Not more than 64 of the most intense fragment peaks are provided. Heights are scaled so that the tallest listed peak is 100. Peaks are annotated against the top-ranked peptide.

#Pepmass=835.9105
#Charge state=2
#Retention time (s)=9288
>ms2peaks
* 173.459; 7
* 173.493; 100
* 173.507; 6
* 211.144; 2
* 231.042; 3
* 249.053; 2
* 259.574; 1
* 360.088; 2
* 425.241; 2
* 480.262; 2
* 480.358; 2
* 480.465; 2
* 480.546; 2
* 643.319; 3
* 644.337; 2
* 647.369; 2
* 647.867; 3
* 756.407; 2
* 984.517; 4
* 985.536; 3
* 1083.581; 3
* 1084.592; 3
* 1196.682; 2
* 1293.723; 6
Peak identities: 480.262 is y3 +FWK; 643.319 is y4 +Y; 756.407 is y5 +I; 984.517 is y7 +DL; 1083.581 is y8 +V; 1196.682 is y9 +L; 1293.723 is y10 +P; 647.369 is y10^2; 249.053 is b2 +C[Carboxymethyl]S; 231.042 is b2-H2O; 360.088 is b3-H2O; 647.867 is y10^2 M+1; 1084.592 is y8 M+1
Interpretation: C[Carboxymethyl]SEPLVDLIYFWK
Certainty: high
Other candidates: none
Formula: C80H115N15O22S
Bond coverage: 8 of 12
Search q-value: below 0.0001
Protein: LIM and cysteine-rich domains protein 1 (LMCD1, Q5PXT2)
Protein positions: 276-288
Precursor neutral mass: 1669.806 Da

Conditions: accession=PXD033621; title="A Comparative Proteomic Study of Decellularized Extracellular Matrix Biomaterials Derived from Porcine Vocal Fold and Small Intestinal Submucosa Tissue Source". This one is from Sus scrofa. The sample: material: vocal fold; treatment: native (not decellularized). The digestion used trypsin. Measured on Orbitrap Fusion.